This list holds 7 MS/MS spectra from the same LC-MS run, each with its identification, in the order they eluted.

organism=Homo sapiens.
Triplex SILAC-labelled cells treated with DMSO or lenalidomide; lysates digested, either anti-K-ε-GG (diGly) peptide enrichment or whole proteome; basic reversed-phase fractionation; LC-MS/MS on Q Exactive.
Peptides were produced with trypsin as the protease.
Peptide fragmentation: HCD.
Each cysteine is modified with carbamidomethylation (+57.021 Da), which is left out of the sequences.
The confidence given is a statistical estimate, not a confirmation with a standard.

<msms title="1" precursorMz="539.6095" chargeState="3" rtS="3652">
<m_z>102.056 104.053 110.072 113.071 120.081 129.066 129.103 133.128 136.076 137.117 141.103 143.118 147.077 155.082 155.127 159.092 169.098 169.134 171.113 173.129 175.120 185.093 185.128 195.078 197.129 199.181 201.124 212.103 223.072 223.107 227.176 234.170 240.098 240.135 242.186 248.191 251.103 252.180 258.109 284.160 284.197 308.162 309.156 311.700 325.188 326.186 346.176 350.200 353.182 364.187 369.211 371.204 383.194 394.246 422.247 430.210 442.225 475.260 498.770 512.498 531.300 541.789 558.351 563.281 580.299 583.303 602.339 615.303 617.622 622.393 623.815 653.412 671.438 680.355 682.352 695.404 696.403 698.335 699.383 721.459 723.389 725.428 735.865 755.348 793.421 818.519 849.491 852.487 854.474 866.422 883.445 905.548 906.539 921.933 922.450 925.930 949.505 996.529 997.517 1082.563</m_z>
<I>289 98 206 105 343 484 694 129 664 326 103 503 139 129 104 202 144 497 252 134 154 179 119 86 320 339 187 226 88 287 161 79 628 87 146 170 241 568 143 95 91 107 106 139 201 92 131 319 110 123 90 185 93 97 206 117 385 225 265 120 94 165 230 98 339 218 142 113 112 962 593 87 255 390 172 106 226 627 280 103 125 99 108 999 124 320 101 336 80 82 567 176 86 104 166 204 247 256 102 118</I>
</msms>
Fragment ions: 175.12 -> y1 +R, 583.30 -> y4 +NFF, 698.34 -> y5 +D, 755.35 -> y6 +G, 883.45 -> y7 +K, 442.23 -> y7++, 996.53 -> y8 +L, 498.77 -> y8++, 580.30 -> y9++ +Y, 623.82 -> y10++ +S, 680.36 -> y11++ +L, 258.11 -> b2 +EQ, 866.42 -> y7-NH3, 615.30 -> y10-NH3++, 735.87 -> y12-NH3++, 240.10 -> b2-H2O, 353.18 -> b3-H2O, 102.06 -> a1, 346.18 -> int(LSY-H2O), 364.19 -> int(LSY), 120.08 -> imm F, 136.08 -> imm Y
Peptide call: EQLSYLKGDNFFR
Conf.: very strong, 99%

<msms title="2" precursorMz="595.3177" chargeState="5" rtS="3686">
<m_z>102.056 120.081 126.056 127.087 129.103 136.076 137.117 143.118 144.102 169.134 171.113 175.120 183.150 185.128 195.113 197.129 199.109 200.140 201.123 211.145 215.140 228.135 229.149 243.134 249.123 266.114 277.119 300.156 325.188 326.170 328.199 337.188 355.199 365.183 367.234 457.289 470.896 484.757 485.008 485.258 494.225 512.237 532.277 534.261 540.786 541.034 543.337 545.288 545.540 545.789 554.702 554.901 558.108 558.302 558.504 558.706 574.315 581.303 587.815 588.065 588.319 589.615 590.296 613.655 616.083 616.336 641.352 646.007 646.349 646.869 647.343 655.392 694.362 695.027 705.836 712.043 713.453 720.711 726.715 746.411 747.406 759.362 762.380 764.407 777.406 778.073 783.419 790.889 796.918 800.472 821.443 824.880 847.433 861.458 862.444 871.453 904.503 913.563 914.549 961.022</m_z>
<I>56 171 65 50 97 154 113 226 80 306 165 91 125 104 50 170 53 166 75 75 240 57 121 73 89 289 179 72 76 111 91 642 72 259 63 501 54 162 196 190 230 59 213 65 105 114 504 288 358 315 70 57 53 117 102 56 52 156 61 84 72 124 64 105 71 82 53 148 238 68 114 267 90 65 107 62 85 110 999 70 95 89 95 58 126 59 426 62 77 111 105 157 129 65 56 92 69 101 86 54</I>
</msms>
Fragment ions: 175.12 -> y1 +R, 457.29 -> y4 +PGK, 229.15 -> y4++, 655.39 -> y6 +PT, 328.20 -> y6++, 796.92 -> y14++, 574.32 -> y15+++ +K, 961.02 -> y17++ +SI, 694.36 -> y18+++ +C, 726.72 -> y19+++ +P, 764.41 -> y20+++ +L, 783.42 -> y21+++ +G, 512.24 -> b5, 266.11 -> b3-H2O, 365.18 -> b4-H2O, 494.23 -> b5-H2O, 777.41 -> b8-H2O, 102.06 -> a1, 300.16 -> int(EIG), 326.17 -> int(PVE)
Peptide call: EGPVEIGLPCSIKNEARPPCLPTPGKR
Conf.: strong, 90%

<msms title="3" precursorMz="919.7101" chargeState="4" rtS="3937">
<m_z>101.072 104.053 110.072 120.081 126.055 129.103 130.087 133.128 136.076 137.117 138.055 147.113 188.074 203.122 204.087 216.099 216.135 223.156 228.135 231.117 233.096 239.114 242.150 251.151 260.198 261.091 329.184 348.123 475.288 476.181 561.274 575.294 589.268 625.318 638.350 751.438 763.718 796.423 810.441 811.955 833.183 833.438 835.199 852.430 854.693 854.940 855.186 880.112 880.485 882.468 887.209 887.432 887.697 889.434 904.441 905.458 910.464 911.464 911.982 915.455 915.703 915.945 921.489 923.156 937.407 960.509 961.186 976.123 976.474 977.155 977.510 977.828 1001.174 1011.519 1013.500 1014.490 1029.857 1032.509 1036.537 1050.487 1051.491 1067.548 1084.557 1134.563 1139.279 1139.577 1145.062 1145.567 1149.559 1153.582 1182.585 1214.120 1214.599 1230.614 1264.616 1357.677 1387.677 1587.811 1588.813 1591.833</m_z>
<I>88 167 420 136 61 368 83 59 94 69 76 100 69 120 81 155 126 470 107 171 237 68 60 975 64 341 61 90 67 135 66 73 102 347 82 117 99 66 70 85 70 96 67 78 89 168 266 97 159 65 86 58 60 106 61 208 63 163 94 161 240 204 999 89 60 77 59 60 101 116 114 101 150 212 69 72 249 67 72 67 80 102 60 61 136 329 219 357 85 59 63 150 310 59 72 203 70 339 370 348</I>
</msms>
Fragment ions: 147.11 -> y1 +K, 260.20 -> y2 +L, 475.29 -> y4 +SQ, 638.35 -> y5 +Y, 751.44 -> y6 +L, 880.49 -> y7 +E, 1011.52 -> y8 +M, 625.32 -> y10++ +TH, 1145.06 -> y19++, 763.72 -> y19+++, 1357.68 -> y24++, 905.46 -> y24+++, 977.16 -> y26+++ +SK, 1029.86 -> y28+++ +SA, 1067.55 -> y29+++ +L, 261.09 -> b2 +ME, 348.12 -> b3 +S, 476.18 -> b4 +Q, 589.27 -> b5 +L, 1387.68 -> b14, 1264.62 -> b24++, 1013.50 -> b28+++, 129.10 -> y1-H2O, 130.09 -> y1-NH3, 1591.83 -> y29-H2O++, 233.10 -> a2, 561.27 -> a5, 915.46 -> prec-NH3++++, 216.10 -> int(TGG), 228.14 -> int(GGL), 329.18 -> int(SQL), 101.07 -> imm Q, 104.05 -> imm M, 110.07 -> imm H, 136.08 -> imm Y, 915.70 -> prec-NH3++++ 13C, 1145.57 -> y19++ 13C
Peptide call: MESQLSASKPTGGLPETAREQLDTHMELYSQLK
Conf.: very strong, 99%

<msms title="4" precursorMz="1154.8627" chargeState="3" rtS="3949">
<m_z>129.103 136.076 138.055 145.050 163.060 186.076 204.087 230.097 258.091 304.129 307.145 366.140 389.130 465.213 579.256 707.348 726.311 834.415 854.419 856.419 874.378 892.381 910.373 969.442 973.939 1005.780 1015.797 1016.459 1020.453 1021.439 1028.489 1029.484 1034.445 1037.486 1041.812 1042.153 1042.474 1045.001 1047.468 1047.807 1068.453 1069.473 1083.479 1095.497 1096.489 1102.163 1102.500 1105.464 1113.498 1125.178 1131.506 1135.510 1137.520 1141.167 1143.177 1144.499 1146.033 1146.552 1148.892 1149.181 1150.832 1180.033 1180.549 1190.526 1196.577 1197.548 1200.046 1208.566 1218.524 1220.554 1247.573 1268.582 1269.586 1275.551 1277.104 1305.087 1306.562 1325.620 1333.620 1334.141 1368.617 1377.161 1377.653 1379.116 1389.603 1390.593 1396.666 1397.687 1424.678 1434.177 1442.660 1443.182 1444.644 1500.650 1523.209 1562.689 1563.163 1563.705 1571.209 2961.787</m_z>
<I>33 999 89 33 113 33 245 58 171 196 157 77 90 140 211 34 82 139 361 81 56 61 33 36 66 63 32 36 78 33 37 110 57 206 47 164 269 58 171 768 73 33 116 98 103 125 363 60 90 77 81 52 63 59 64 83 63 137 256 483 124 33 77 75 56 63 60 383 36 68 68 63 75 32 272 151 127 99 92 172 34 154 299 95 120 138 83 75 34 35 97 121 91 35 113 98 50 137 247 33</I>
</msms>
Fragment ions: 307.15 -> y2 +CK, 465.21 -> y4 +GT, 579.26 -> y5 +N, 707.35 -> y6 +K, 854.42 -> y7 +F, 969.44 -> y8 +D, 1083.48 -> y9 +N, 1196.58 -> y10 +I, 1396.67 -> y12 +SI, 834.42 -> y14++ +RD, 1037.49 -> y17++ +QYD, 1180.03 -> y20++ +GID, 1208.57 -> y21++ +G, 1277.10 -> y22++ +H, 1333.62 -> y23++ +L, 1377.16 -> y24++ +S, 1571.21 -> y27++ +PCM, 1047.81 -> y27+++, 1102.16 -> y28+++ +Y, 910.37 -> b8, 1389.60 -> b13, 1190.53 -> b21++, 1247.57 -> b22++ +N, 1305.09 -> b23++ +D, 1442.66 -> b25++ +FK, 129.10 -> y1-H2O, 1028.49 -> y17-H2O++, 1200.05 -> y21-NH3++, 1268.58 -> y22-NH3++, 1368.62 -> y24-NH3++, 1434.18 -> y25-NH3++, 1562.69 -> y27-NH3++, 304.13 -> b3-H2O, 892.38 -> b8-H2O, 1500.65 -> b14-NH3, 1068.45 -> b19-H2O++, 1149.18 -> prec-NH3+++, 230.10 -> int(PC-CO), 258.09 -> int(PC), 389.13 -> int(PCM), 726.31 -> int(PCMSLH), 136.08 -> imm Y, 1102.50 -> y28+++ 13C, 1377.65 -> y24++ 13C
Peptide call: ASYPCMSLHGGIDQYDRDSIINDFKNGTCK
Conf.: very strong, 99%

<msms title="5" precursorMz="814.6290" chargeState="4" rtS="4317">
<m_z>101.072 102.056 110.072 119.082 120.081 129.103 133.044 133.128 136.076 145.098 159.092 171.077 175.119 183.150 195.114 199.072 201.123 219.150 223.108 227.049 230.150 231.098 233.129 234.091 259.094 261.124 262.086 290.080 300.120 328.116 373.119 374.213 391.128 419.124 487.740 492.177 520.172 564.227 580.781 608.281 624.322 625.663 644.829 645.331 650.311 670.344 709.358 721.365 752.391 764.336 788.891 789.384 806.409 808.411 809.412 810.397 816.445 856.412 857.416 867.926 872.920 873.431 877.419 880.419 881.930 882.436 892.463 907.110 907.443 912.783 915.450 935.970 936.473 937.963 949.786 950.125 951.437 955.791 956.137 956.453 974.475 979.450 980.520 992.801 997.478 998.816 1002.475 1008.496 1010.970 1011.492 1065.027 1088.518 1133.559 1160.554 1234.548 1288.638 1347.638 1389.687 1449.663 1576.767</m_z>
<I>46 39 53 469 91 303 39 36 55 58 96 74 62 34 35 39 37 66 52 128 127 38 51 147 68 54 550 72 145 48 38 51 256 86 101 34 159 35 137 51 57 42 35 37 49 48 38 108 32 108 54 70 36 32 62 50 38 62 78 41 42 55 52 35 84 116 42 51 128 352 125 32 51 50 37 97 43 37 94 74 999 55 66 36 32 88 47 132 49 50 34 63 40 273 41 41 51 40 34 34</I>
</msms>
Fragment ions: 175.12 -> y1 +R, 374.21 -> y3 +QA, 764.34 -> y6 +CTE, 877.42 -> y7 +I, 974.48 -> y8 +P, 487.74 -> y8++, 1160.55 -> y9 +W, 580.78 -> y9++, 1288.64 -> y10 +K, 644.83 -> y10++, 1389.69 -> y11 +T, 809.41 -> y13++ +DI, 915.45 -> y15++ +PD, 1008.50 -> y16++ +W, 1065.03 -> y17++ +I, 1133.56 -> y18++ +H, 880.42 -> y23+++, 912.78 -> y24+++ +P, 955.79 -> y25+++ +E, 998.82 -> y26+++ +E, 262.09 -> b2 +TC, 391.13 -> b3 +E, 520.17 -> b4 +E, 564.23 -> b11++, 956.45 -> y8-H2O, 373.12 -> b3-H2O, 234.09 -> a2, 492.18 -> a4, 230.15 -> int(TK), 231.10 -> int(TE), 259.09 -> int(EE), 290.08 -> int(CE), 328.12 -> int(PDD), 419.12 -> int(CEE), 670.34 -> int(PDDITK), 101.07 -> imm Q, 102.06 -> imm E, 110.07 -> imm H, 133.04 -> imm C(cam), 159.09 -> imm W, 645.33 -> y10++ 13C
Peptide call: TCEEPASSGAHIWPDDITKWPICTEQAR
Conf.: very strong, 99%

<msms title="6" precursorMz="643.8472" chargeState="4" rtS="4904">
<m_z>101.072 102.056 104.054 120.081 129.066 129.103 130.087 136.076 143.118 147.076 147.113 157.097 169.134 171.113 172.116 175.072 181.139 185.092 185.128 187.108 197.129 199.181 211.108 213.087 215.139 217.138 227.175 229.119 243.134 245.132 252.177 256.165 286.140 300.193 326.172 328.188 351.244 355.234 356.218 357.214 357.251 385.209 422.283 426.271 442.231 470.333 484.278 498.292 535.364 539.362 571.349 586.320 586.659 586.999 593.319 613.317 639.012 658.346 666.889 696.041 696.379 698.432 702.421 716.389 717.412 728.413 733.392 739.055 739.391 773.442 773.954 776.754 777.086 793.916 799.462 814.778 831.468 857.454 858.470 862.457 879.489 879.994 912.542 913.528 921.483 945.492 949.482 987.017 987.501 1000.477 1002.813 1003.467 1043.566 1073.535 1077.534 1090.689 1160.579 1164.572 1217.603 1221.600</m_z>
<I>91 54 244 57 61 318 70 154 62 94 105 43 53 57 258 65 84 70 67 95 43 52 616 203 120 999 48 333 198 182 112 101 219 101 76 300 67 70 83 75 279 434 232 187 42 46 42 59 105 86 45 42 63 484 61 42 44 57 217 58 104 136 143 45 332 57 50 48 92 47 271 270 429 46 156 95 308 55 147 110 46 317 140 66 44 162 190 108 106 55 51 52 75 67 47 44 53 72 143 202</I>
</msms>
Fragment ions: 147.11 -> y1 +K, 357.25 -> y3 +PL, 470.33 -> y4 +I, 300.19 -> y5++ +E, 728.41 -> y6 +E, 799.46 -> y7 +A, 912.54 -> y8 +L, 571.35 -> y10++ +TK, 857.45 -> y15++, 921.48 -> y16++ +Q, 987.02 -> y17++ +M, 658.35 -> y17+++, 1043.57 -> y18++ +I, 696.04 -> y18+++, 739.06 -> y19+++ +E, 776.75 -> y20+++ +L, 245.13 -> b2 +MI, 987.50 -> b17++, 739.39 -> b19+++ +EI, 129.10 -> y1-H2O, 130.09 -> y1-NH3, 217.14 -> a2, 356.22 -> int(ILE), 101.07 -> imm Q, 102.06 -> imm E, 104.05 -> imm M, 696.38 -> y18+++ 13C, 777.09 -> y20+++ 13C
Peptide call: MILEIMQKEADETKLAEEIPLK
Conf.: very strong, 99%

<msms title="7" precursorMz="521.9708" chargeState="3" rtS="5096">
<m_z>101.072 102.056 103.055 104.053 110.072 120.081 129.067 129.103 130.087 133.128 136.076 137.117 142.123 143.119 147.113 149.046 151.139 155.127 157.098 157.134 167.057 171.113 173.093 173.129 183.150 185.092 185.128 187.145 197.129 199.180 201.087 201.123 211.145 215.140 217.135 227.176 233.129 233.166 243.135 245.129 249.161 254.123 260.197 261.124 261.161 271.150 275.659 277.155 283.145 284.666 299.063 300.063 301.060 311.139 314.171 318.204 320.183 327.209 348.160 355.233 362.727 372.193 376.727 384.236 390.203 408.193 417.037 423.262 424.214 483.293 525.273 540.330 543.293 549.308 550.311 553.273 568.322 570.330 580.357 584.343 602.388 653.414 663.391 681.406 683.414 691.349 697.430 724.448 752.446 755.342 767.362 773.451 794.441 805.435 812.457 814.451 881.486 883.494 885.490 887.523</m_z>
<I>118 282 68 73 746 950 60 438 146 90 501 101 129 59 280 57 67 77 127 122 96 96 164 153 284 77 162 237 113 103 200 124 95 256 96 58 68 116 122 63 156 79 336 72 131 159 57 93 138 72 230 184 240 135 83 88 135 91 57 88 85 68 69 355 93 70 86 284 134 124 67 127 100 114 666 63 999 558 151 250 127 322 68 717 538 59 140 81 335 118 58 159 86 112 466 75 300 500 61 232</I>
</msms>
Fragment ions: 147.11 -> y1 +K, 260.20 -> y2 +L, 423.26 -> y3 +Y, 570.33 -> y4 +F, 683.41 -> y5 +L, 812.46 -> y6 +E, 883.49 -> y7 +A, 271.15 -> b2 +NR, 384.24 -> b3 +I, 568.32 -> b5 +PS, 284.67 -> b5++, 681.41 -> b6 +L, 752.45 -> b7 +A, 376.73 -> b7++, 881.49 -> b8 +E, 129.10 -> y1-H2O, 130.09 -> y1-NH3, 277.16 -> y4-NH3++, 794.44 -> y6-H2O, 254.12 -> b2-NH3, 550.31 -> b5-H2O, 275.66 -> b5-H2O++, 663.39 -> b6-H2O, 540.33 -> a5, 653.41 -> a6, 724.45 -> a7, 157.10 -> int(PS-CO), 157.13 -> int(LA-CO), 173.09 -> int(AE-CO), 173.13 -> int(SL-CO), 183.15 -> int(IP-CO), 185.09 -> int(PS), 185.13 -> int(LA), 201.09 -> int(AE), 201.12 -> int(SL), 211.15 -> int(IP), 215.14 -> int(EL-CO), 233.17 -> int(LF-CO), 243.14 -> int(EL), 261.16 -> int(LF), 283.15 -> int(FY-CO), 311.14 -> int(FY), 314.17 -> int(LAE), 372.19 -> int(ELF-H2O), 390.20 -> int(ELF), 102.06 -> imm E, 120.08 -> imm F, 136.08 -> imm Y
Peptide call: NRIPSLAELFYLK
Conf.: very strong, 99%